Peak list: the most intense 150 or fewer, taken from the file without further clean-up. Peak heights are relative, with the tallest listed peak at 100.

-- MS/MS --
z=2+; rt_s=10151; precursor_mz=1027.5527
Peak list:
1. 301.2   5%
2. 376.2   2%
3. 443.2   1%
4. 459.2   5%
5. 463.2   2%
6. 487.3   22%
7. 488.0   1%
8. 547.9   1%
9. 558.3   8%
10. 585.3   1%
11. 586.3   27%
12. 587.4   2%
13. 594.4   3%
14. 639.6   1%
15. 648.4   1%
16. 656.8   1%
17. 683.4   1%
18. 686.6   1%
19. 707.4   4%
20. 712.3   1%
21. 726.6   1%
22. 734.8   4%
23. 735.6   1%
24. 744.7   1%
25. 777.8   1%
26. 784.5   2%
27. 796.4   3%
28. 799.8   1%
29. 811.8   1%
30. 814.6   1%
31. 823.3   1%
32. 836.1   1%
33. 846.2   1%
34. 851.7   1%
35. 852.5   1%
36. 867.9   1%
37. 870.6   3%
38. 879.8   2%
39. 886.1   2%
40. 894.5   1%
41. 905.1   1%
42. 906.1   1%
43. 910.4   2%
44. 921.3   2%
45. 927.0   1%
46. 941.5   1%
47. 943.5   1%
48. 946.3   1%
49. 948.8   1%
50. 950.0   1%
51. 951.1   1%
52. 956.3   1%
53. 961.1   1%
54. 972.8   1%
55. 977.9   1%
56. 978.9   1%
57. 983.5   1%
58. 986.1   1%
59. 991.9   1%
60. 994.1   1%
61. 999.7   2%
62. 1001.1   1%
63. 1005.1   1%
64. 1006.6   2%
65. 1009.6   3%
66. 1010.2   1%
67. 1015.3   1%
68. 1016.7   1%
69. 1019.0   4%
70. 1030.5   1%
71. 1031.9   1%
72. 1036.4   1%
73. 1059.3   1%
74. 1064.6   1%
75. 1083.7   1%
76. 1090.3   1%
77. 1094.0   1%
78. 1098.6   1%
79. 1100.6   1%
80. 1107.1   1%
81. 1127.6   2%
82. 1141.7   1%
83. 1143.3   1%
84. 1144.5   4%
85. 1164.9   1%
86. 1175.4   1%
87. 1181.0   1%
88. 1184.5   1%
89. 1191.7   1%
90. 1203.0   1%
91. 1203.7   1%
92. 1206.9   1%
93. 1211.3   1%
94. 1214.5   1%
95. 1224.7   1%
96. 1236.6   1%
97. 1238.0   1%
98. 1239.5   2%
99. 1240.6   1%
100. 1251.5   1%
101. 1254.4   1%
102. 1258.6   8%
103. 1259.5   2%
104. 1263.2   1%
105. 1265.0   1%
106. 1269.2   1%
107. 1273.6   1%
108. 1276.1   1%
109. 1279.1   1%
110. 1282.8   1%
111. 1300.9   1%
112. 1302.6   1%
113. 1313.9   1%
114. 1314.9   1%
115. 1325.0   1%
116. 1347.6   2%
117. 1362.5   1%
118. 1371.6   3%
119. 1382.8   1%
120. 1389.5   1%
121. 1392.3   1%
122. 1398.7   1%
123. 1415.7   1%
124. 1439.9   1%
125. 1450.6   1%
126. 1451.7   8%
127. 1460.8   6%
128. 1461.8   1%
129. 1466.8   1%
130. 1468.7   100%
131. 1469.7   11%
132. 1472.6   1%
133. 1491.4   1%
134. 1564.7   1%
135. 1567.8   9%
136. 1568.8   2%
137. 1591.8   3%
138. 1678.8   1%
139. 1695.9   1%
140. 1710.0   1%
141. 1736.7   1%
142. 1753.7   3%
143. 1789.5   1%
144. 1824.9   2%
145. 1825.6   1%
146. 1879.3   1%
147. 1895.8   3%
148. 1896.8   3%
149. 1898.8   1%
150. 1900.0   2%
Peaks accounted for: 376.2 [y1+]; 594.4 [y3+]; 707.4 [y4+]; 870.6 [y5+]; 1144.5 [y7+]; 1258.6 [y8+]; 1371.6 [y9+]; 1468.7 [y10+]; 734.8 [y10++]; 1567.8 [y11+]; 784.5 [y11++]; 1753.7 [y12+]; 301.2 [b1+]; 487.3 [b2+]; 586.3 [b3+]; 796.4 [b5+]; 910.4 [b6+]; 1347.6 [b9+]; 1460.8 [b10+]; 1591.8 [b11+]; 1451.7 [y10-NH3+]; 459.2 [a2+]; 558.3 [a3+]; 587.4 [b3+ isotope]; 1259.5 [y8+ isotope]; 1461.8 [b10+ isotope]; 1469.7 [y10+ isotope]; 1568.8 [y11+ isotope]
Best hit: [TMT6plex]-AWVPINNC[Carbamidomethyl]YLMSK[TMT6plex]
Reliability: 99%
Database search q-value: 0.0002
From protein: MYND-type zinc finger-containing chromatin reader ZMYND8 (ZMYND8, Q9ULU4)
Location: 314-326
Residues the ladder does not order: N7-C8

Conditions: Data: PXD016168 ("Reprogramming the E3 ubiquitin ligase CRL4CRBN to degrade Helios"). The sample was obtained from Homo sapiens. Recorded for this sample: run type: fraction series; strain: Jurkat; material: cells; health: T-cell acute lymphoblastic leukemia cell line; time: 4 hours; tmt channels: vehicle (DMSO) x3, ALV1 1 µM, ALV2 1 µM; fraction: 4. Enzyme: trypsin. The spectra come from Orbitrap Fusion Lumos, and fragmentation was by CID. Fragment masses are of low resolution, good to about 0.5 m/z.